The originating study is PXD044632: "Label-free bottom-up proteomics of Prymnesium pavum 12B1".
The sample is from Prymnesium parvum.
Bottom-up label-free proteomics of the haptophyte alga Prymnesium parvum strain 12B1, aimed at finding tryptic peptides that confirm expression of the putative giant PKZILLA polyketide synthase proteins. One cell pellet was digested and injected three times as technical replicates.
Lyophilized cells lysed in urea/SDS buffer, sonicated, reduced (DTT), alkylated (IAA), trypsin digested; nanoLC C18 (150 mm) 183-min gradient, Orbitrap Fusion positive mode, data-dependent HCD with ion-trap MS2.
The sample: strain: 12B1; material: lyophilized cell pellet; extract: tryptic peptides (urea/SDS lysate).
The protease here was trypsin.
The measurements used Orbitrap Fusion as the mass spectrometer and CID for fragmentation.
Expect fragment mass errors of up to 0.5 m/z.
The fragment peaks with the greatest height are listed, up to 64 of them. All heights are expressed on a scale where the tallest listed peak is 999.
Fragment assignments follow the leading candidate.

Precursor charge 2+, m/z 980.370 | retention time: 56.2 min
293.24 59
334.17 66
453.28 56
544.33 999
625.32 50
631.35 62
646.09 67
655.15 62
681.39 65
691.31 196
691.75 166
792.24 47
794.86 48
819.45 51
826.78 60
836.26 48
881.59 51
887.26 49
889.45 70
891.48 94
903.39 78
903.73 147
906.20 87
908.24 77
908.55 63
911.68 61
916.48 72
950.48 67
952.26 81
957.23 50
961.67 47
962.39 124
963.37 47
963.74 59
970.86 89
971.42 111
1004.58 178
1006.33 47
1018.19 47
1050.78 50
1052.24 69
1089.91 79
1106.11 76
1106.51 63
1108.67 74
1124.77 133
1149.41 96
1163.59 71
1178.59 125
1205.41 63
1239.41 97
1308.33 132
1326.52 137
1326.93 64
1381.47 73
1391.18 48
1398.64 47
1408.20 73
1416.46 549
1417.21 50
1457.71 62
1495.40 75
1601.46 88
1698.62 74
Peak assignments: y5 544.33; y6 +F 691.31; y8 +GC(+57.02) 908.24; y11 +DTN(+0.98) 1239.41; y12 +S 1326.52; y13 +M 1457.71; y15 +GS 1601.46; b8 836.26; b10 +TN(+0.98) 1052.24; b13 +GC(+57.02)F 1416.46; b16 +PGQ 1698.62; y8-NH3 891.48; y9-NH3 1006.33; y10-H2O 1106.51; b13-H2O 1398.64; b14-H2O 1495.40; p-H2O++ 971.42
Likeliest peptide: NDEGSMSDTN(+0.98)GC(+57.02)FPGQSR - firm
Calculated mass: 1958.7371 Da | Explained intensity: 44% | Bond coverage: 9 of 17 | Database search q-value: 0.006 | Source protein: Uncharacterized protein (AB1Y20_022078, A0AB34JF42) | Residues: 68-85 | Measured neutral mass: 1958.725 Da